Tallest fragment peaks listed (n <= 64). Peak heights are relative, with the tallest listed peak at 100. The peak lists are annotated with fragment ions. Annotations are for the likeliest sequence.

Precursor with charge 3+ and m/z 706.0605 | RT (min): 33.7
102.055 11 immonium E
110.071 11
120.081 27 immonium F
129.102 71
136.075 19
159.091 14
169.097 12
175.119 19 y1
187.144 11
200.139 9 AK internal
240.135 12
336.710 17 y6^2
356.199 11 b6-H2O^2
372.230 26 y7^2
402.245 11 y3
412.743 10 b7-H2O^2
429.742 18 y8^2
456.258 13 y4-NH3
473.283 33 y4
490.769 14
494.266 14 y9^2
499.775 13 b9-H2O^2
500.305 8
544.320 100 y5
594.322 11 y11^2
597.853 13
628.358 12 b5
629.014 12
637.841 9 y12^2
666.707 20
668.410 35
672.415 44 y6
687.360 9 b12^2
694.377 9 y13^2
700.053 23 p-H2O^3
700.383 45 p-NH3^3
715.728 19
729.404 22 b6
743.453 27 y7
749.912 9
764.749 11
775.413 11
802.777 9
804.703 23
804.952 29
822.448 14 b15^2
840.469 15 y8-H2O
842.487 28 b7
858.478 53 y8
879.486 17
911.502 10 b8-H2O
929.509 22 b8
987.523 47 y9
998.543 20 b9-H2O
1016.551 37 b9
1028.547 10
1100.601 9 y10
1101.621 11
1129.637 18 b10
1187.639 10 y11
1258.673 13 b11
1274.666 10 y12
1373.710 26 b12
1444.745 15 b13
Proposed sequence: RPLNFTLSSLEDAKAALNR (prob. 0.90)
Mods: none; Elemental formula: C92H154N28O29; Protein: Cysteine--tRNA ligase (cysS, B2UQX2); Measured neutral mass: 2115.160 Da; Order not shown by the fragments: R1-F5, L17-N18

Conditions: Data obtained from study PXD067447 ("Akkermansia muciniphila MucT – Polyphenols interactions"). Source organism: Akkermansia muciniphila ATCC BAA-835. The sample: strain: MucT (ATCC BAA-835); material: cells; medium: basal medium; treatment: vehicle control; time: 21 h. The peptides come from proteins digested with trypsin. Acquisition: HCD on Orbitrap Exploris 480.